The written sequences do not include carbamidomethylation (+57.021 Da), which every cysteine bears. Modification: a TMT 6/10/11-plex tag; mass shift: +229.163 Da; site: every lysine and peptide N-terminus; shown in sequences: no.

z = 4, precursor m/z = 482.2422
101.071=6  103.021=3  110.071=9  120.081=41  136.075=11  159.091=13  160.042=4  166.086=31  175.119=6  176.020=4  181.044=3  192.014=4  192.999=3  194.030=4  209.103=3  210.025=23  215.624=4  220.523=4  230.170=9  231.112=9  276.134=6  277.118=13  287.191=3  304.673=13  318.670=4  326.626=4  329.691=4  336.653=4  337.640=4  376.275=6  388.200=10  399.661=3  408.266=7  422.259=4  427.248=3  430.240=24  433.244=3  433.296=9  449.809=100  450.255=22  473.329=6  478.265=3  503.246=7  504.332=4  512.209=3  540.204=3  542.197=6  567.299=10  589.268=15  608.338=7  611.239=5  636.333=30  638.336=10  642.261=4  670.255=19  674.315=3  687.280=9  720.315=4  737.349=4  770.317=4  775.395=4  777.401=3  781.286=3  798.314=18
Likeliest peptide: GYWIGDTEHAHPGTR, secure
Modified residues: only the fixed ones
Elemental formula: C83[13C]4H125N24[15N]O25
Calculated monoisotopic mass: 1924.9383 Da
Precursor mass error: +0.7 ppm
Bond coverage: 10 of 14
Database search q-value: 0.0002
Protein match: Malto-oligosyltrehalose trehalohydrolase (treZ, A0A6P1ZES5)
Species: Oceanidesulfovibrio marinus
Observed mass: 1924.940 Da
Residues the ladder does not order: G5-D6, T7-E8, P12-T14
Peak assignments: 110.071 immonium H, 136.075 immonium Y, 159.091 immonium W, 175.119 y1+, 215.624 y4++, 230.170 whole tag, 287.191 b1+, 388.200 y7++, 422.259 a2+, 430.240 y4+, 450.255 b2+, 503.246 y9++, 567.299 y5+, 589.268 y11++, 608.338 a3+, 636.333 b3+, 638.336 y6+, 775.395 y7+

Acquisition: The sample originates from Oceanidesulfovibrio marinus. The proteins were cleaved with trypsin. Measured on Q Exactive Plus (HCD).